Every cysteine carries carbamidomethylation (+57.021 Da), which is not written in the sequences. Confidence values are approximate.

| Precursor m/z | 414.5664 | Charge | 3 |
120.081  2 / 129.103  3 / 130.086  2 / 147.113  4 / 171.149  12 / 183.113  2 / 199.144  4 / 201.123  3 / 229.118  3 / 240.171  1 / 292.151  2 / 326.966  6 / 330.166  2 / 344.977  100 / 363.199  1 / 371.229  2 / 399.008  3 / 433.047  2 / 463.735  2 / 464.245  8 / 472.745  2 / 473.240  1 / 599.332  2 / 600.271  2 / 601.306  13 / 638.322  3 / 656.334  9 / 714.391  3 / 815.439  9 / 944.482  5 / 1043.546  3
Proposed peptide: VVVETLHTTSR
Posterior probability: 99%
Formula: C53H92N16O18; Precursor error: -0.1 ppm; Matched intensity: 31%; Bonds covered: 7 of 10; Measured neutral mass: 1240.677 Da; Residues the ladder does not order: T9-R11
Annotation: 171.15 = a2 | 199.14 = b2 | 292.15 = y5-18^2 | 330.17 = internal-VET | 363.20 = y3 | 463.74 = y8-18^2 | 464.25 = y4 | 472.75 = y8^2 | 601.31 = y5 | 714.39 = y6 | 815.44 = y7 | 944.48 = y8 | 1043.55 = y9

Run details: The study covers Spodoptera frugiperda and Trichoplusia ni. Recorded for this sample: strain: High Five; material: cells; extract: tryptic peptides, high pH reversed-phase prefractionated; method: MaxQuant Andromeda peak list, HCD FTMS. Proteins were cut into peptides with trypsin. Fragment m/z values are singly charged equivalents where a charge could be assigned, and as recorded otherwise.